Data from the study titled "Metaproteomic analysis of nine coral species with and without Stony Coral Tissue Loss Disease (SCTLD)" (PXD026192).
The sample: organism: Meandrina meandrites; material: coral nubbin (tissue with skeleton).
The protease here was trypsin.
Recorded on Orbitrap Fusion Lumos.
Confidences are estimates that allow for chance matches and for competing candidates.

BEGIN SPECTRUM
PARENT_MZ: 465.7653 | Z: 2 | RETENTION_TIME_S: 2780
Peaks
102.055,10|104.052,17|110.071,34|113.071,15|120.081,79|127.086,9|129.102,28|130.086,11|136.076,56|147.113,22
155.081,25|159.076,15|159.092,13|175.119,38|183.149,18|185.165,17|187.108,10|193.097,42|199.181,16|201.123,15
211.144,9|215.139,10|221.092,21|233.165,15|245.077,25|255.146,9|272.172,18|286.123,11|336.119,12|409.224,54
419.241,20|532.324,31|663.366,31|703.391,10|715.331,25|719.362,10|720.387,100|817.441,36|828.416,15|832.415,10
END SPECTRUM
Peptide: LPGMLFPR
Certainty: 99%
Other candidates: n/a
Formula: C44H71N11O9S | Intensity explained: 52% | Bond coverage: 7 of 7 | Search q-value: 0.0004 | Order not fixed by the main ion series: none
Explained peaks:
Imm-M 104.052
Imm-F 120.081
PG-CO internal 127.086
PG internal 155.081
y1 175.119
a2 183.149
b2 211.144
y2-NH3 255.146
y2 272.172
PGM internal 286.123
y7++ 409.224
y3 419.241
y4 532.324
y5 663.366
y6 720.387
y7 817.441